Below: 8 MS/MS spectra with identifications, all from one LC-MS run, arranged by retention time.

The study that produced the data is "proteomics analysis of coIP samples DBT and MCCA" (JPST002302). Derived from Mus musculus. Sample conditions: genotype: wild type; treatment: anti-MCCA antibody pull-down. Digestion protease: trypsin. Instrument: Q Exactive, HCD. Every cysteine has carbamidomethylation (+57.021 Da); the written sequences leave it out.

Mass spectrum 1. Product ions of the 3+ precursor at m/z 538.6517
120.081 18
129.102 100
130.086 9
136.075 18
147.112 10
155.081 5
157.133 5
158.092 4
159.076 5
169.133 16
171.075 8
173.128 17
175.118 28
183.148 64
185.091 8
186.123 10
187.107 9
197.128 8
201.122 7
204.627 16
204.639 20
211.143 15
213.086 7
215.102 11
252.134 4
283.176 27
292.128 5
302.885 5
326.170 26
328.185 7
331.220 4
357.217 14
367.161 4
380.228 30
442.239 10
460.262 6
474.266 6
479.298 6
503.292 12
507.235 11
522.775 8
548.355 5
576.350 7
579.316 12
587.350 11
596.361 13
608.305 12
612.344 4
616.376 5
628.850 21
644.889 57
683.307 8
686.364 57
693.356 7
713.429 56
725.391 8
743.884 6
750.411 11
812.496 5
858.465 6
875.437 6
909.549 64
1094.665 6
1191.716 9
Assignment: PIDPPGKPVPLNITR
Estimated probability: 99%
Fragment ions: 183.15: a2+; 909.55: y8+; 644.89: y12++; 713.43: y6+; 380.23: internal PPGK; 175.12: y1+; 283.18: internal PGK; 326.17: b3+; 169.13: internal PV-CO; 211.14: b2+; 357.22: y6++; 596.36: y11++; 503.29: y4+; 186.12: y3-H2O++; 1191.72: y11+; 185.09: internal DP-CO; 197.13: internal PV; 576.35: internal PPGKPV; 213.09: internal DP; 1094.67: y10+; 479.30: internal PGKPV; 616.38: y5+; 812.50: y7+; 155.08: internal PG; 252.13: internal PPG; 367.16: internal DPPG; 158.09: y1-NH3+

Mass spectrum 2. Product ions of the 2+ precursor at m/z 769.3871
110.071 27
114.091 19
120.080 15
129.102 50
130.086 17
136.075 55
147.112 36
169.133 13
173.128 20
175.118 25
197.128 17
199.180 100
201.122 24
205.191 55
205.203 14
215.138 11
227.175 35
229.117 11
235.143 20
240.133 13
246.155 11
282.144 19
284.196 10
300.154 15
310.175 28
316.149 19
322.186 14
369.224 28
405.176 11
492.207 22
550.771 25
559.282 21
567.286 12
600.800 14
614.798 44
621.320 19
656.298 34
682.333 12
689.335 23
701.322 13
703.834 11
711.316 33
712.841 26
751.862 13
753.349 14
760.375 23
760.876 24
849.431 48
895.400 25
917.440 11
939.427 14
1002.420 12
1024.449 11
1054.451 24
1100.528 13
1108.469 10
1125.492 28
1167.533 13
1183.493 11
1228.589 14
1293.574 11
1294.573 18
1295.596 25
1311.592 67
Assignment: LLGSLDIDHNQYK with a sodium ion in place of a proton (+21.982 Da); the site is not settled
Estimated probability: 90%
Fragment ions: 199.18: a2+; 1311.59: y11+; 136.08: immonium Y; 129.10: y1-H2O+; 849.43: b8+; 614.80: b11++; 147.11: y1+; 227.18: b2+; 656.30: y11++; 310.18: y2+; 110.07: immonium H; 712.84: y12++; 550.77: b10++; 201.12: internal SL; 1054.45: y8+; 760.88: parent-H2O++ isotope; 689.34: y5+; 760.38: parent-H2O++; 173.13: internal SL-CO; 621.32: b6+; 1294.57: y11-NH3+; 130.09: y1-NH3+; 1228.59: b11+; 1100.53: b10+; 1167.53: y9+; 1293.57: y11-H2O+; 229.12: internal ID; 703.83: y12-H2O++; 917.44: y7+; 284.20: b3+

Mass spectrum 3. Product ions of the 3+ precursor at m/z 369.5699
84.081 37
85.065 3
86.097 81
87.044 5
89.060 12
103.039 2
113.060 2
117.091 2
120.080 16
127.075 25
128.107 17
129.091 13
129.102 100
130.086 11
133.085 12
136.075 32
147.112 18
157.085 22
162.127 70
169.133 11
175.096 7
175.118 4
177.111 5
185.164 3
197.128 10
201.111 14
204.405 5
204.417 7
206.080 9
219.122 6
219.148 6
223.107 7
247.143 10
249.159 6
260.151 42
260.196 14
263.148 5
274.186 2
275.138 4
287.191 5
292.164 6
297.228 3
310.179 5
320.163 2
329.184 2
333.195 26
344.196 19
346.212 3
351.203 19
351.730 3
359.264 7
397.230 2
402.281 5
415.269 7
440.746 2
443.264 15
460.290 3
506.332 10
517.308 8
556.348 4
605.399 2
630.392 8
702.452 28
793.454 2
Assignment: LYKPVFVLK
Estimated probability: 98%
Fragment ions: 129.10: y1-H2O+; 86.10: immonium L/I; 84.08: immonium K-NH3; 136.08: immonium Y; 702.45: y6+; 344.20: internal PVF; 147.11: y1+; 120.08: immonium F; 443.26: internal PVFV; 260.20: y2+; 130.09: y1-NH3+; 506.33: y4+; 359.26: y3+; 249.16: a2+; 556.35: internal PVFVL; 346.21: internal VFV; 351.73: y6++; 605.40: y5+

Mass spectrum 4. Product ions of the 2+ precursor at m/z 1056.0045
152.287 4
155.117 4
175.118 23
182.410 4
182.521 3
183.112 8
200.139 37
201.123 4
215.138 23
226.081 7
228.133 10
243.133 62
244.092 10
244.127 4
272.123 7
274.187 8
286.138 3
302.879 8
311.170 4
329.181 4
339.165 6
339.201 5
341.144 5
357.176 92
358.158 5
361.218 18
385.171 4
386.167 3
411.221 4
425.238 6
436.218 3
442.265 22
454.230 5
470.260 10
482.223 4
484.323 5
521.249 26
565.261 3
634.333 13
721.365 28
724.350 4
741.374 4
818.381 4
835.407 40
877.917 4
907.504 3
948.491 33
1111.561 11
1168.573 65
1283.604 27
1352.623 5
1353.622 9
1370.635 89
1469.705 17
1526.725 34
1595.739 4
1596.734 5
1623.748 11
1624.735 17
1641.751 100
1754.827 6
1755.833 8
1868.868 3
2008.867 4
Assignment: LENIN(deam)GVSDGYLNSLCSVR
Estimated probability: 99%
Fragment ions: 1641.75: y15+; 357.18: b3+; 1370.64: y12+; 1168.57: y10+; 243.13: b2+; 835.41: y7+; 200.14: internal NI-CO; 1526.73: y14+; 948.49: y8+; 721.37: y6+; 1283.60: y11+; 521.25: y4+; 215.14: a2+; 175.12: y1+; 442.27: a4+; 361.22: y3+; 1469.71: y13+; 1624.74: y15-NH3+; 634.33: y5+; 1111.56: y9+; 1623.75: y15-H2O+; 470.26: b4+; 228.13: internal NI; 244.09: internal EN; 183.11: internal SL-H2O; 1755.83: y16+ isotope; 274.19: y2+; 272.12: internal N(deam)GV; 226.08: internal EN-H2O; 339.17: b3-H2O+; 1754.83: y16+; 1352.62: y12-H2O+; 877.92: y16++; 201.12: internal SL; 329.18: a3+; 244.13: internal GVS; 724.35: b7-NH3+; 741.37: b7+; 818.38: y7-NH3+; 286.14: internal IN(deam)G; 1868.87: y17+

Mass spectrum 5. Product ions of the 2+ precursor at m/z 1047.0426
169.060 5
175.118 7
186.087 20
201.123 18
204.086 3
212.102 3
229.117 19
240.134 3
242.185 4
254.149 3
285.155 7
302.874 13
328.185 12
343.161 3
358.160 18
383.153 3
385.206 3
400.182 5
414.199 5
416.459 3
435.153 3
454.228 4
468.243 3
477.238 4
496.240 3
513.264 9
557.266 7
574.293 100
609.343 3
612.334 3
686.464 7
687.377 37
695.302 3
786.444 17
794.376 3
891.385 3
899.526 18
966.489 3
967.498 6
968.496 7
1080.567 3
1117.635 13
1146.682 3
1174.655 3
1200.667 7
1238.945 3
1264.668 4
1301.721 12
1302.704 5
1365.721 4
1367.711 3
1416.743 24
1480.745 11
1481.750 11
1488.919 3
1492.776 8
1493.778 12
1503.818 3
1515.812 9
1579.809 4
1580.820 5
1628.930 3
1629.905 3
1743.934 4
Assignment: GQVDLVDTM(ox)AFLVIPNSTR as its M+1 isotope
Estimated probability: 99%
Fragment ions: 574.29: y5+; 687.38: y6+; 1416.74: y13-CH4SO+; 186.09: b2+; 229.12: internal DL; 201.12: internal DL-CO; 899.53: y8+; 786.44: y7+; 1117.64: y10+; 328.19: internal VDL; 1301.72: y12-CH4SO+; 1481.75: y13+ isotope; 1480.75: y13+; 1515.81: y14-CH4SO+; 513.26: b5+; 1200.67: y11-CH4SO+; 285.16: b3+; 557.27: y5-NH3+; 175.12: y1+; 169.06: b2-NH3+; 1580.82: y14+ isotope; 400.18: b4+; 477.24: y4+; 1579.81: y14+; 1365.72: y12+; 1264.67: y11+; 212.10: internal PN; 435.15: internal DTM(ox)A; 612.33: b6+; 383.15: b4-NH3+; 496.24: b5-NH3+; 343.16: internal QVD

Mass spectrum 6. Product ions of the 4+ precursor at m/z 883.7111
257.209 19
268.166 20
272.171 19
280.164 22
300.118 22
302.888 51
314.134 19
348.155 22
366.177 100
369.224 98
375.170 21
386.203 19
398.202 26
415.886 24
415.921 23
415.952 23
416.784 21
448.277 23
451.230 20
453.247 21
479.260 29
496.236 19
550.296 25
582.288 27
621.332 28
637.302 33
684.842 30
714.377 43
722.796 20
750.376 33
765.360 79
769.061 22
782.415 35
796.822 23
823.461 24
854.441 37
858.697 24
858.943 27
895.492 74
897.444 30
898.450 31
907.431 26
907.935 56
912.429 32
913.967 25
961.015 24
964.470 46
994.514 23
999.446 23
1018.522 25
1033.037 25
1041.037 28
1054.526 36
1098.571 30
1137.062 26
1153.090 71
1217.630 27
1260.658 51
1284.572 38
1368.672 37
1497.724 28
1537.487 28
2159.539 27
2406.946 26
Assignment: VHELAAEFISKPQNLEILEGEKAEFVCTISK as its M+2 isotope
Estimated probability: 85%
Competing matches: other 15%
Fragment ions: 366.18: b3+; 1153.09: y20++; 1260.66: y22++; 1368.67: y12+; 854.44: y7+; 1054.53: y9+; 750.38: b7+; 898.45: b8+ isotope; 897.44: b8+; 684.84: y12++; 1098.57: y29+++; 479.26: b4+; 1497.72: y13+; 621.33: b6+; 582.29: internal PQNLE; 550.30: b5+; 448.28: y4+; 769.06: y20+++; 348.16: internal AEF; 453.25: internal PQNL; 375.17: internal CTI; 451.23: internal HELA; 386.20: internal GEKA

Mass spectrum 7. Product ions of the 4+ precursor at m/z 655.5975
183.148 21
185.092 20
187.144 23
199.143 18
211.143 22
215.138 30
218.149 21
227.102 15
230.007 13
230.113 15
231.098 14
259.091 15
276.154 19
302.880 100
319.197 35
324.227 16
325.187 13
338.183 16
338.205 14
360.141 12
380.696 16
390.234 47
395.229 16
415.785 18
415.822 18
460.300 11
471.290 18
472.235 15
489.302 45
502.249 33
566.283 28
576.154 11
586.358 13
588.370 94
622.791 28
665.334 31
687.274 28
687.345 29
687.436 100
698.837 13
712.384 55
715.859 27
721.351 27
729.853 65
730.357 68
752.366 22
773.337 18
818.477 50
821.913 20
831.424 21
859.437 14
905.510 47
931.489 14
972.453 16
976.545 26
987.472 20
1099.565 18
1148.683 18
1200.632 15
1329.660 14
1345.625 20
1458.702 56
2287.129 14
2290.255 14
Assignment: ITQETIRQETEEIAASMVVVATAK as its M+1 isotope
Estimated probability: 99%
Fragment ions: 687.44: y7+; 588.37: y6+; 730.36: b12++ isotope; 729.85: b12++; 1458.70: b12+; 818.48: y8+; 390.23: y4+; 905.51: y9+; 489.30: y5+; 319.20: y3+; 665.33: b11++; 215.14: b2+; 976.55: y10+; 187.14: a2+; 218.15: y2+; 821.91: b14++; 1099.57: b9+; 199.14: internal VV; 471.29: y5-H2O+; 259.09: internal EE; 472.24: b4+; 230.11: internal TQ; 1329.66: b11+; 231.10: internal ET; 325.19: b3-H2O+; 360.14: internal ETE

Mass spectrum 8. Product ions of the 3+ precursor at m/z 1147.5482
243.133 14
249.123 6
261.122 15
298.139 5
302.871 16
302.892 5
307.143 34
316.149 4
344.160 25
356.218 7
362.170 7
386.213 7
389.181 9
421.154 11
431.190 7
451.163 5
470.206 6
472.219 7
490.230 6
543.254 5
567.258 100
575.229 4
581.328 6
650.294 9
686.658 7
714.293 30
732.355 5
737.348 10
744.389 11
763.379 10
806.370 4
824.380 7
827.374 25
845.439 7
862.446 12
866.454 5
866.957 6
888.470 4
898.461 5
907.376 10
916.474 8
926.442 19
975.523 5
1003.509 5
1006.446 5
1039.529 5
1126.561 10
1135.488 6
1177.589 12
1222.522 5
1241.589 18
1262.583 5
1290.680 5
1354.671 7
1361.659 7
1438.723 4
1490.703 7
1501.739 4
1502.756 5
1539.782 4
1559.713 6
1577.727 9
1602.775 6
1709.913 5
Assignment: LELPQYTASGSDVESPYTFIDSLVLM(ox)PYCK as its M+1 isotope
Estimated probability: 99%
Fragment ions: 567.26: y4+; 307.14: y2+; 714.29: y5+; 344.16: internal PYT-H2O; 827.37: y6+; 926.44: y7+; 1241.59: y10+; 261.12: internal PY; 243.13: b2+; 862.45: y7-CH4SO+; 1177.59: y10-CH4SO+; 421.15: internal PYC; 744.39: b6+; 1126.56: y9+; 737.35: internal PYTFID; 763.38: y6-CH4SO+; 1577.73: b15+; 650.29: y5-CH4SO+; 389.18: internal PQY; 916.47: b8+; 362.17: internal PYT; 356.22: b3+; 1490.70: b14+; 845.44: b7+; 1354.67: y11+; 1361.66: b13+; 1602.78: y13+; 1559.71: b15-H2O+; 470.21: y3+; 490.23: internal PQYT; 581.33: b5+; 249.12: internal TF; 1290.68: y11-CH4SO+; 1003.51: b9+; 1262.58: b12+; 1039.53: y8+; 898.46: b8-H2O+; 298.14: internal VES-H2O; 316.15: internal VES; 1501.74: y12+